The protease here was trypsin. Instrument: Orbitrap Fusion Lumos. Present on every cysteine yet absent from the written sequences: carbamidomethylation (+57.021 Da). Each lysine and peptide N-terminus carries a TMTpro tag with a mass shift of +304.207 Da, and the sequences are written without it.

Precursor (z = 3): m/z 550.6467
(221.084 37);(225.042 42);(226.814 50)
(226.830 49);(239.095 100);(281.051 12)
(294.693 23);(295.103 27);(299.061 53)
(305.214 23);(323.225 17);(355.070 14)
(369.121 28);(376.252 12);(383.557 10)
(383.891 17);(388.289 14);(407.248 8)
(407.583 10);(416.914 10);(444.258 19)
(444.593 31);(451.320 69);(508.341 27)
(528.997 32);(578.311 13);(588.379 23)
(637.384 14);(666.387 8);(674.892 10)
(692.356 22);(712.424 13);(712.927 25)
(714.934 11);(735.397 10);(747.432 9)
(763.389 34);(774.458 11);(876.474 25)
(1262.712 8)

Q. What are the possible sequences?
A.
#1 GTDNALWHK | 99%

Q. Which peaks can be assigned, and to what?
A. y1 451.320, y2 588.379, y2^2 294.693, y3 774.458, b3 578.311, b4 692.356, b5 763.389, b6 876.474, a5 735.397, intact tag 305.214

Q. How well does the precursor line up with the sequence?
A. The mass error is 0.0 ppm, as the calculated m/z is 550.6467.

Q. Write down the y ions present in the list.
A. y1, y2 and y3.